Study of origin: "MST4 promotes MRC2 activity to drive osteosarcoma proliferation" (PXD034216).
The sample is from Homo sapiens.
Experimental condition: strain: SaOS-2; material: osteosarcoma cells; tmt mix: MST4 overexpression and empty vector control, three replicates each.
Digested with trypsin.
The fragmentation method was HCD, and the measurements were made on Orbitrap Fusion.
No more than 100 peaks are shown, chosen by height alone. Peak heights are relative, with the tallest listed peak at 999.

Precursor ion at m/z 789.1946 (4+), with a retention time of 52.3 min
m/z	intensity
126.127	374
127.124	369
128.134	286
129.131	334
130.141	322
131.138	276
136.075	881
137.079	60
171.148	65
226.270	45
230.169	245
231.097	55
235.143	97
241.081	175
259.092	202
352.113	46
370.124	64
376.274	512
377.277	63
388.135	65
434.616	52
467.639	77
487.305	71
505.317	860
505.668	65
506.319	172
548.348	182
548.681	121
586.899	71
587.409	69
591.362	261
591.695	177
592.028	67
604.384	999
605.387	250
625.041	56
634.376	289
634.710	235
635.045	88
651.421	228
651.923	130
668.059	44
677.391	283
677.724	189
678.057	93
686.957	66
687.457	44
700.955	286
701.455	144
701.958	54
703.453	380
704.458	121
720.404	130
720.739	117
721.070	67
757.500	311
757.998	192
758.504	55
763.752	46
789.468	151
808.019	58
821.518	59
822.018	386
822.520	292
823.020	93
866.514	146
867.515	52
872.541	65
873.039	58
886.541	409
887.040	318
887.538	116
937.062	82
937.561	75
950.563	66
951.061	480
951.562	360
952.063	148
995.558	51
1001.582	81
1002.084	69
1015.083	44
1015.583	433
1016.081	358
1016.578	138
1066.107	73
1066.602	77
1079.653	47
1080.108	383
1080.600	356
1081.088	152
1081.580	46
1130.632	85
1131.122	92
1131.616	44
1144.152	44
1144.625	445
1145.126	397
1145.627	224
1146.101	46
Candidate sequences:
  (tmt)-K(tmt)K(tmt)VEEVLEEEEEEYVVEK(tmt) 99%
Calculated monoisotopic mass: 3152.7516 Da | Precursor error: -0.7 ppm | Matched intensity: 87% | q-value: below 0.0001 | From protein: Chromobox protein homolog 1 (CBX1, P83916) | Species: Homo sapiens | Observed mass: 3152.749 Da | Residues whose order the peaks leave open: K1-E4
Fragment annotation:
376.274  y1
505.317  y2
604.384  y3
703.453  y4
866.514  y5
995.558  y6
586.899  b4^2
651.421  b5^2
434.616  b5^3
700.955  b6^2
467.639  b6^3
757.500  b7^2
822.018  b8^2
548.348  b8^3
886.541  b9^2
591.362  b9^3
951.061  b10^2
634.376  b10^3
1015.583  b11^2
677.391  b11^3
1080.108  b12^2
720.404  b12^3
1144.625  b13^2
487.305  y2-18
231.097  internal EE-28
241.081  internal EE-18
259.092  internal EE
370.124  internal EEE-18
388.135  internal EEE
136.075  imm. Y
230.169  whole tag
126.127  reporter ion
127.124  reporter ion
128.134  reporter ion
129.131  reporter ion
130.141  reporter ion
131.138  reporter ion
137.079  imm. Y+i
377.277  y1+i
506.319  y2+i
548.681  b8^3+i
591.695  b9^3+i
592.028  b9^3+2i
605.387  y3+i
634.710  b10^3+i
635.045  b10^3+2i
651.923  b5^2+i
677.724  b11^3+i
678.057  b11^3+2i
701.455  b6^2+i
701.958  b6^2+2i
704.458  y4+i
720.739  b12^3+i
721.070  b12^3+2i
757.998  b7^2+i
758.504  b7^2+2i
822.520  b8^2+i
823.020  b8^2+2i
867.515  y5+i
887.040  b9^2+i
887.538  b9^2+2i
951.562  b10^2+i
952.063  b10^2+2i
1016.081  b11^2+i
1016.578  b11^2+2i
1145.126  b13^2+i
1145.627  b13^2+2i